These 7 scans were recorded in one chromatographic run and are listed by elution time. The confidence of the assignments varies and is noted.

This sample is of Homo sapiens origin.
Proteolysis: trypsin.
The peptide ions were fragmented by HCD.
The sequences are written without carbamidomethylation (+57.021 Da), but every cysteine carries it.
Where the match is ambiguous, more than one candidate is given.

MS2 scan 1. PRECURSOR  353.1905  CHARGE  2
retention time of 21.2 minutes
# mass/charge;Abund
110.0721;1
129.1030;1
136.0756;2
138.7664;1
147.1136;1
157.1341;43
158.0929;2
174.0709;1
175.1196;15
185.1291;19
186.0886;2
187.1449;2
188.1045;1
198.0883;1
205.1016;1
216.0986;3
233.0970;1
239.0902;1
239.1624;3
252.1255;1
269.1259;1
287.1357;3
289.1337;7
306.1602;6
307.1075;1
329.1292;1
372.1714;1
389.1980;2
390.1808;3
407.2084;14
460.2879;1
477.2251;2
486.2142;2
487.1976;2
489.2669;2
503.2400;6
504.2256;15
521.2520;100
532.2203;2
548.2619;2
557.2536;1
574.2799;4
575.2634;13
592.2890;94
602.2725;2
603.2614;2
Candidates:
#1 LANTMR (0.99)
Calculated mass: 704.3639 Da | Bonds covered: 5 of 5 | Taxon: Homo sapiens | Measured neutral mass: 704.366 Da | Order not fixed by the main ion series: none
Ion assignments: 175.1196 is y1, 306.1602 is y2, 407.2084 is y3, 521.2520 is y4, 592.2890 is y5, 185.1291 is b2, 158.0929 is y1-NH3, 289.1337 is y2-NH3, 389.1980 is y3-H2O, 390.1808 is y3-NH3, 503.2400 is y4-H2O, 504.2256 is y4-NH3, 252.1255 is y4-H2O²⁺, 574.2799 is y5-H2O, 575.2634 is y5-NH3, 157.1341 is a2, 186.0886 is internal-AN, 188.1045 is internal-NT-CO, 198.0883 is internal-NT-H2O, 205.1016 is internal-TM-CO, 216.0986 is internal-NT, 233.0970 is internal-TM, 269.1259 is internal-ANT-H2O, 287.1357 is internal-ANT

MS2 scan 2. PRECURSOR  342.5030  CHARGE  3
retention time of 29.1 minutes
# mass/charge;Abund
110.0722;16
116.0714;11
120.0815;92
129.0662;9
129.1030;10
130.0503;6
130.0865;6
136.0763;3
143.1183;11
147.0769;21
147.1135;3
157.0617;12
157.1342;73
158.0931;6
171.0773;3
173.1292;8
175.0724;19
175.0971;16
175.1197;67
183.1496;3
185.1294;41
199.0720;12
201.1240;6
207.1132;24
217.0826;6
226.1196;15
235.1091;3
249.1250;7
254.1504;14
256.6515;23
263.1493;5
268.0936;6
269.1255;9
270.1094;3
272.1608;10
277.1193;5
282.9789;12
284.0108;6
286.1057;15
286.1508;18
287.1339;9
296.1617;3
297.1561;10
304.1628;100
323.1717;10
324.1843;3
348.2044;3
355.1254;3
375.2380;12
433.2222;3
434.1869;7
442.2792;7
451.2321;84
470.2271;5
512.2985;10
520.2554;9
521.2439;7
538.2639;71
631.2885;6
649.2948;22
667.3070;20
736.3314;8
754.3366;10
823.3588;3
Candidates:
#1 ALSSESFER (0.99)
Calculated mass: 1024.4825 Da | Bonds covered: 7 of 8 | Taxon: Homo sapiens | Measured neutral mass: 1024.487 Da | Order not fixed by the main ion series: A1-L2
Ion assignments: 175.1197 is y1, 304.1628 is y2, 451.2321 is y3, 226.1196 is y3²⁺, 538.2639 is y4, 667.3070 is y5, 754.3366 is y6, 185.1294 is b2, 272.1608 is b3, 158.0931 is y1-NH3, 286.1508 is y2-H2O, 287.1339 is y2-NH3, 433.2222 is y3-H2O, 520.2554 is y4-H2O, 649.2948 is y5-H2O, 736.3314 is y6-H2O, 823.3588 is y7-H2O, 254.1504 is b3-H2O, 470.2271 is b5-H2O, 157.1342 is a2, 147.0769 is internal-SS-CO, 157.0617 is internal-SS-H2O, 173.1292 is internal-LS-CO, 175.0724 is internal-SS, 199.0720 is internal-SE-H2O, 201.1240 is internal-LS, 207.1132 is internal-SF-CO, 217.0826 is internal-SE, 235.1091 is internal-SF, 249.1250 is internal-FE-CO, 277.1193 is internal-FE, 120.0815 is imm F

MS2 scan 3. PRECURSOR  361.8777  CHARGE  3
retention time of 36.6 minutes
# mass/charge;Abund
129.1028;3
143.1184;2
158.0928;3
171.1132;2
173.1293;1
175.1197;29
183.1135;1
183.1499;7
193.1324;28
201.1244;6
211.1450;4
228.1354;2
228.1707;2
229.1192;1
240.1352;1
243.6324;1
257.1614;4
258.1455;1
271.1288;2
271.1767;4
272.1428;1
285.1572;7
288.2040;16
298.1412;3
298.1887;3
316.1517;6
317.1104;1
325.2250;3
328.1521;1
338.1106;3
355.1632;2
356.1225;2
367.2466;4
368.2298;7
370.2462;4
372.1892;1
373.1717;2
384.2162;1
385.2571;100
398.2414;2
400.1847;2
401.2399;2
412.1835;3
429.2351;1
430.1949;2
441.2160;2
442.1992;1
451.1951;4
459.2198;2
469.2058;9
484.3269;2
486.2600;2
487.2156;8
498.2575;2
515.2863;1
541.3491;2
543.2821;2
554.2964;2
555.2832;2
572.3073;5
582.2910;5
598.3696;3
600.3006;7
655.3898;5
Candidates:
#1 ISDLGGGVPLR (0.99)
Calculated mass: 1082.6084 Da | Bonds covered: 9 of 10 | Taxon: Homo sapiens | Measured neutral mass: 1082.611 Da | Order not fixed by the main ion series: I1-S2
Ion assignments: 175.1197 is y1, 288.2040 is y2, 385.2571 is y3, 193.1324 is y3²⁺, 484.3269 is y4, 541.3491 is y5, 271.1767 is y5²⁺, 598.3696 is y6, 655.3898 is y7, 201.1244 is b2, 316.1517 is b3, 429.2351 is b4, 486.2600 is b5, 543.2821 is b6, 600.3006 is b7, 158.0928 is y1-NH3, 367.2466 is y3-H2O, 368.2298 is y3-NH3, 183.1135 is b2-H2O, 298.1412 is b3-H2O, 582.2910 is b7-H2O, 173.1293 is a2, 401.2399 is a4, 515.2863 is a6, 572.3073 is a7, 143.1184 is internal-LG-CO, 171.1132 is internal-LG, 183.1499 is internal-PL-CO, 211.1450 is internal-PL, 228.1354 is internal-LGG, 229.1192 is internal-DL, 285.1572 is internal-LGGG, 373.1717 is internal-SDLG

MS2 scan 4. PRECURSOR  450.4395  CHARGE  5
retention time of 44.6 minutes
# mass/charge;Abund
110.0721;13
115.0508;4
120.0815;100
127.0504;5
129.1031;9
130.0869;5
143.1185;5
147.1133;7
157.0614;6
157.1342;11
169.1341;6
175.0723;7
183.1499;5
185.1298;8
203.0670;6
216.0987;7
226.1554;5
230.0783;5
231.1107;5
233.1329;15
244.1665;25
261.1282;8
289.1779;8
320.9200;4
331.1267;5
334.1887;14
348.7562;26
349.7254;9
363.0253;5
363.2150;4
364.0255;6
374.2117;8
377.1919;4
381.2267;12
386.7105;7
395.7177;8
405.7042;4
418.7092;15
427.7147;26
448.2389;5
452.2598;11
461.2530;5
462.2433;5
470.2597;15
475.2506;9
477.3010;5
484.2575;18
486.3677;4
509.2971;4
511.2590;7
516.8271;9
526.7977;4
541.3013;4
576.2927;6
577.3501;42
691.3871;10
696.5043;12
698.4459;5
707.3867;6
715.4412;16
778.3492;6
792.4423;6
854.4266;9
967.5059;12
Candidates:
#1 M(+15.99)LINQHTLLFGGDTNPVHPK (0.99)
Calculated mass: 2247.1470 Da | Bonds covered: 12 of 19 | Taxon: Homo sapiens | Measured neutral mass: 2247.161 Da | Order not fixed by the main ion series: M1-L2, N4-H6, L9-F10, G11-D13, P16-V17
Ion assignments: 147.1133 is y1, 244.1665 is y2, 381.2267 is y3, 577.3501 is y5, 289.1779 is y5²⁺, 691.3871 is y6, 792.4423 is y7, 511.2590 is y10²⁺, 261.1282 is b2, 374.2117 is b3, 377.1919 is b6²⁺, 854.4266 is b7, 427.7147 is b7²⁺, 967.5059 is b8, 484.2575 is b8²⁺, 129.1031 is y1-H2O, 130.0869 is y1-NH3, 226.1554 is y2-H2O, 363.2150 is y3-H2O, 418.7092 is b7-H2O²⁺, 475.2506 is b8-H2O²⁺, 233.1329 is a2, 115.0508 is internal-GG, 216.0987 is internal-TN, 230.0783 is internal-GGD, 331.1267 is internal-DTN, 334.1887 is internal-PVH, 110.0721 is imm H, 120.0815 is imm F

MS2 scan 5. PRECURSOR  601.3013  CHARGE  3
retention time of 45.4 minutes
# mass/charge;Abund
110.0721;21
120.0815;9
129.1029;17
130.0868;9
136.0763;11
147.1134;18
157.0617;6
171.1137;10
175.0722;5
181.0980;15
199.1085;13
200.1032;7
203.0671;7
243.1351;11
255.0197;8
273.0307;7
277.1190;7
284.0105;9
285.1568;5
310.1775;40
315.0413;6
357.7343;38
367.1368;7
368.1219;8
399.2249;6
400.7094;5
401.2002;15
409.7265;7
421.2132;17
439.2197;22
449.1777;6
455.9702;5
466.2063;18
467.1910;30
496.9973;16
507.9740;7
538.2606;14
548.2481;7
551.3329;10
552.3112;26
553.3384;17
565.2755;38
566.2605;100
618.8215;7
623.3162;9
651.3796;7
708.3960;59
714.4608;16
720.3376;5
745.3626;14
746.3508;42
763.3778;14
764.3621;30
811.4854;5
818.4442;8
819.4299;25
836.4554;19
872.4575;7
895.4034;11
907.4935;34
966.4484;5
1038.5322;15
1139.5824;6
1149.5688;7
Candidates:
#1 HN(+0.98)DVVPTMAQGVLEYK (0.50)
#2 HN(+0.98)DVVPTMAQGVIEYK (0.50)
Leucine and isoleucine cannot be told apart here.
Measured neutral mass: 1800.882 Da
Ion assignments (top candidate): 147.1134 is y1, 310.1775 is y2, 439.2197 is y3, 552.3112 is y4, 651.3796 is y5, 708.3960 is y6, 836.4554 is y7, 907.4935 is y8, 1038.5322 is y9, 1139.5824 is y10, 618.8215 is y11²⁺, 368.1219 is b3, 467.1910 is b4, 566.2605 is b5, 764.3621 is b7, 895.4034 is b8, 966.4484 is b9, 129.1029 is y1-H2O, 130.0868 is y1-NH3, 421.2132 is y3-H2O, 818.4442 is y7-H2O, 819.4299 is y7-NH3, 409.7265 is y7-H2O²⁺, 449.1777 is b4-H2O, 548.2481 is b5-H2O, 746.3508 is b7-H2O, 538.2606 is a5, 171.1137 is internal-PT-CO, 181.0980 is internal-PT-H2O, 199.1085 is internal-PT, 200.1032 is internal-AQ, 243.1351 is internal-LE, 285.1568 is internal-QGV, 399.2249 is internal-GVLE, 110.0721 is imm H, 136.0763 is imm Y

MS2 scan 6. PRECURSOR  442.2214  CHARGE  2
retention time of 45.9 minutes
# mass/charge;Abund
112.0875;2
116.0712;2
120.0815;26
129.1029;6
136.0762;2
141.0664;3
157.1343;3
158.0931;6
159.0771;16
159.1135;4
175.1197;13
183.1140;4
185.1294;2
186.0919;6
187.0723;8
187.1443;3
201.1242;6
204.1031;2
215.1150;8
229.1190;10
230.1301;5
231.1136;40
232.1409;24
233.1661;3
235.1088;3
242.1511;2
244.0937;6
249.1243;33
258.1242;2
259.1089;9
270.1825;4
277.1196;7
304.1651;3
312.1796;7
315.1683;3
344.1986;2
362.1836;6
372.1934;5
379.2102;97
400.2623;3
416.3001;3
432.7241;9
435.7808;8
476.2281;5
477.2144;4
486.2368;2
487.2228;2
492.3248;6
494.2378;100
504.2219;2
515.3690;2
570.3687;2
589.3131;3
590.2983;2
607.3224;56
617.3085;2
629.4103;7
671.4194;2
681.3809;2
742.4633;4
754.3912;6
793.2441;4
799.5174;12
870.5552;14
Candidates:
#1 Q(+0.98)FLDFGR (0.99)
Calculated mass: 882.4236 Da | Bonds covered: 6 of 6 | Taxon: Homo sapiens | Measured neutral mass: 882.428 Da | Order not fixed by the main ion series: none
Ion assignments: 175.1197 is y1, 232.1409 is y2, 379.2102 is y3, 494.2378 is y4, 607.3224 is y5, 304.1651 is y5²⁺, 754.3912 is y6, 277.1196 is b2, 158.0931 is y1-NH3, 215.1150 is y2-NH3, 362.1836 is y3-NH3, 476.2281 is y4-H2O, 477.2144 is y4-NH3, 589.3131 is y5-H2O, 590.2983 is y5-NH3, 259.1089 is b2-H2O, 372.1934 is b3-H2O, 487.2228 is b4-H2O, 249.1243 is a2, 201.1242 is internal-LD-CO, 229.1190 is internal-LD, 112.0875 is imm R-NH3, 120.0815 is imm F

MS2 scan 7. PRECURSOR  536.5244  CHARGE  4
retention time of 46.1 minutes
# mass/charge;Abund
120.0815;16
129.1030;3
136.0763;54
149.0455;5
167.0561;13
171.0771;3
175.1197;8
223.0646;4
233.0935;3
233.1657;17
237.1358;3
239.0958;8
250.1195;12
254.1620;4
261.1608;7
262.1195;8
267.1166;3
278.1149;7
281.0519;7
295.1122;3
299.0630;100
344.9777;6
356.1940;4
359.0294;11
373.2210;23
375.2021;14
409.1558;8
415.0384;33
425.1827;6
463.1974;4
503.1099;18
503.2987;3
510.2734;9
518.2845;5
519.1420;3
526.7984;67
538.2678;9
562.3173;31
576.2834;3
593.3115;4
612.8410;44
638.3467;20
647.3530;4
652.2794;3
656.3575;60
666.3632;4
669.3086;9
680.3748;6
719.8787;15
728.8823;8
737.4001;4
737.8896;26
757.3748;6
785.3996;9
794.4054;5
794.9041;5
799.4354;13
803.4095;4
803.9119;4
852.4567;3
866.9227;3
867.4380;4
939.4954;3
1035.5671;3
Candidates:
#1 LFNYMYSTAPRPSLEPTR (0.99)
Calculated mass: 2142.0568 Da | Bonds covered: 11 of 17 | Taxon: Homo sapiens | Measured neutral mass: 2142.068 Da | Order not fixed by the main ion series: L1-F2, P10-R11, P12-E15, P16-T17
Ion assignments: 175.1197 is y1, 373.2210 is y3, 799.4354 is y7, 526.7984 is y9²⁺, 562.3173 is y10²⁺, 612.8410 is y11²⁺, 656.3575 is y12²⁺, 737.8896 is y13²⁺, 803.4095 is y14²⁺, 261.1608 is b2, 375.2021 is b3, 538.2678 is b4, 669.3086 is b5, 356.1940 is y3-NH3, 1035.5671 is y9-NH3, 518.2845 is y9-NH3²⁺, 647.3530 is y12-H2O²⁺, 728.8823 is y13-H2O²⁺, 794.4054 is y14-H2O²⁺, 794.9041 is y14-NH3²⁺, 652.2794 is b5-NH3, 233.1657 is a2, 510.2734 is a4, 250.1195 is internal-NY-CO, 254.1620 is internal-PR, 262.1195 is internal-FN, 267.1166 is internal-YM-CO, 278.1149 is internal-NY, 295.1122 is internal-YM, 409.1558 is internal-NYM, 425.1827 is internal-FNY, 680.3748 is internal-PRPSLE, 120.0815 is imm F, 136.0763 is imm Y, 803.9119 is y14²⁺ iso1